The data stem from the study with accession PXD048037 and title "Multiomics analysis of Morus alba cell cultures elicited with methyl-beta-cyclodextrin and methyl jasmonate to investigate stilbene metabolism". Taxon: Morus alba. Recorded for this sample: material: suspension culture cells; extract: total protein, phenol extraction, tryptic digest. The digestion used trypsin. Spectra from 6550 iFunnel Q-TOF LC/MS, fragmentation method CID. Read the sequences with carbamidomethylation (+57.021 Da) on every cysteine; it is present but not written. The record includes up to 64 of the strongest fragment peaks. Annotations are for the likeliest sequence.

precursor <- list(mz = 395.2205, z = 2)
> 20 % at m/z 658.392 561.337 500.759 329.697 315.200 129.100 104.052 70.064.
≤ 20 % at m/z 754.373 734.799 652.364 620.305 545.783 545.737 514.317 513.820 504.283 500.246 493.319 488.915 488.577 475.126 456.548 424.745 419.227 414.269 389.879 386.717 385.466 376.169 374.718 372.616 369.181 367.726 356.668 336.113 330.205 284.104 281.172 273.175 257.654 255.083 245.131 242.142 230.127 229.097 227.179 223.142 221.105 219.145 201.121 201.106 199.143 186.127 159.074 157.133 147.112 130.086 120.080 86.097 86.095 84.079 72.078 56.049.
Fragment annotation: y1 (147.112), y3 (315.200), y4 (414.269), y5 (561.337), y5(2+) (281.172), y6 (658.392), y6(2+) (329.697), b2 (229.097), b3 (376.169), y1-H2O (129.100), y1-NH3 (130.086), y2-NH3 (201.121), a2 (201.106), imm(P) (70.064), imm(K-NH3) (84.079), imm(M) (104.052), imm(F) (120.080)
Leading candidate: MPFVPAK (99%)
Theoretical neutral mass: 788.4255 Da; Precursor mass error: +1.2 ppm; Explained intensity: 55%; Cleavages seen: 5 of 6; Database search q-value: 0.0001; Source protein: Aminomethyltransferase (L484_014190, W9RJW9); Location: 396-402; Measured neutral mass: 788.426 Da; Order not shown by the fragments: P5-A6